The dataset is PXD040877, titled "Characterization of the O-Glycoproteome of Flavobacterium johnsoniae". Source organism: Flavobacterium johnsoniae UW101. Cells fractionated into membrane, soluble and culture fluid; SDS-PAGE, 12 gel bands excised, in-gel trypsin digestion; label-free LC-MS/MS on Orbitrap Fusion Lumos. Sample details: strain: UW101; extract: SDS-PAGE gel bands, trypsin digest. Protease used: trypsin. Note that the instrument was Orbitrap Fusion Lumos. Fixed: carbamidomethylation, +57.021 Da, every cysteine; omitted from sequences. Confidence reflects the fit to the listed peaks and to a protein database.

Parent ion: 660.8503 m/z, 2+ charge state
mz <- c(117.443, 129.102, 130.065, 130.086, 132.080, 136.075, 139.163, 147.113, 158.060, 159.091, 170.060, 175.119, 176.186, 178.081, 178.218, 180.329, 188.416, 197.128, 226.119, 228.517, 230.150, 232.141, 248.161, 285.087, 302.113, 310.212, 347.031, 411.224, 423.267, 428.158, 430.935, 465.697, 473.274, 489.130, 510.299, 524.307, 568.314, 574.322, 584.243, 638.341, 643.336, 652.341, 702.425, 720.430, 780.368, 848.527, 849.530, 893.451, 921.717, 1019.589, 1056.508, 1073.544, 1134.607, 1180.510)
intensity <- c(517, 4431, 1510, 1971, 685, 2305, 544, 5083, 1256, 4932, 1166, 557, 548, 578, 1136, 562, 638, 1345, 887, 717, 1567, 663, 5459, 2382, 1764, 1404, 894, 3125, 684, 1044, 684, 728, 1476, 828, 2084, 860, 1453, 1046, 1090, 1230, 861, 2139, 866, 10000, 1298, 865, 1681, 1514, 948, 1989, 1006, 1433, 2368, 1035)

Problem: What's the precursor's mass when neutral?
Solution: 1319.686 Da, which is the difference m/z − 1.00728 multiplied by 2.

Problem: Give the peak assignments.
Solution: 129.102 -> y(1)-H2O | 130.086 -> y(1)-NH3 | 136.075 -> imm(Y) | 147.113 -> y(1) | 159.091 -> imm(W) | 197.128 -> internal PV | 230.150 -> y(2)-H2O | 248.161 -> y(2) | 302.113 -> b(2) | 310.212 -> internal PVL | 411.224 -> y(3) | 473.274 -> y(8)-NH3^2+ | 510.299 -> y(9)^2+ | 524.307 -> y(4) | 574.322 -> internal PVLYT | 584.243 -> b(5)-NH3 | 652.341 -> p-NH3^2+ | 702.425 -> y(6)-H2O | 720.430 -> y(6) | 780.368 -> b(7)-NH3 | 848.527 -> y(7) | 893.451 -> b(8)-NH3 | 1019.589 -> y(9) | 1056.508 -> b(9)-NH3 | 1073.544 -> b(9) | 1134.607 -> y(10)

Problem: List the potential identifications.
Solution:
  WDGNKPVLYTK: 0.99

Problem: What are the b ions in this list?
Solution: b2 and b9.